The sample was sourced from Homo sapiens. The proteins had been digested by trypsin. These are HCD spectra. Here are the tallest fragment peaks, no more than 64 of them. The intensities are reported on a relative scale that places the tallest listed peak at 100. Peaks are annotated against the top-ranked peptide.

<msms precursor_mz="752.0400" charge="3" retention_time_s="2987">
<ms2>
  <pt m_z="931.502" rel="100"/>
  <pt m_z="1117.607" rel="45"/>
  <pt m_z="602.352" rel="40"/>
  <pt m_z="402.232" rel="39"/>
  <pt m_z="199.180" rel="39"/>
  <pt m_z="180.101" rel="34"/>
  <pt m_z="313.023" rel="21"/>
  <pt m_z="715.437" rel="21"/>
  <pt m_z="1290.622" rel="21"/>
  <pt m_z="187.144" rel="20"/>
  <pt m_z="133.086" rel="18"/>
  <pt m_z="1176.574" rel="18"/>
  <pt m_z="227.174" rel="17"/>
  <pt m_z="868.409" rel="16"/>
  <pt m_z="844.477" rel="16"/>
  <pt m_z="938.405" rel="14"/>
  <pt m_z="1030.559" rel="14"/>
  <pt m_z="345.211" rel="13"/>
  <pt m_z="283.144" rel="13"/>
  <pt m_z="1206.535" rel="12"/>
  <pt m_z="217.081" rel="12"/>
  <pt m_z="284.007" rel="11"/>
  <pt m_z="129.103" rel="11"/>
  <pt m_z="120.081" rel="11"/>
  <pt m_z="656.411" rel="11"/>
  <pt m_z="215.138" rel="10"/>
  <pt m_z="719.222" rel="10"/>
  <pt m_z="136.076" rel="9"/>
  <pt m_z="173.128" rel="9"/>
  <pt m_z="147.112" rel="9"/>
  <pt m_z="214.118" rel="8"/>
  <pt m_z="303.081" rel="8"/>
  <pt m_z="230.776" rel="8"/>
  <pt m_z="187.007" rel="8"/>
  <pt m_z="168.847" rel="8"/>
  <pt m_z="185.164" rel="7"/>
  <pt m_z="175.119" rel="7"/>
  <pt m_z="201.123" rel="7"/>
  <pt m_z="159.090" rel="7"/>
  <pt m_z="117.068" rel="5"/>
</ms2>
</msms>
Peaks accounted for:
147.112 y1+ +K
345.211 y3+ +PT
402.232 y4+ +G
602.352 y6+ +SL
715.437 y7+ +L
844.477 y8+ +E
931.502 y9+ +S
1030.559 y10+ +V
1117.607 y11+ +S
227.174 b2+ +LL
938.405 b8+
129.103 y1-H2O+
1206.535 b11-H2O+
199.180 a2+
173.128 int LS-CO
201.123 int LS
217.081 int SE
120.081 imm F
Possible identities:
#1 LLDGMNFM(ox)AQSVSELSLGPTK (55%)
#2 LLDGM(ox)NFMAQSVSELSLGPTK (40%)
Protein's organism: Homo sapiens
Observed mass: 2253.098 Da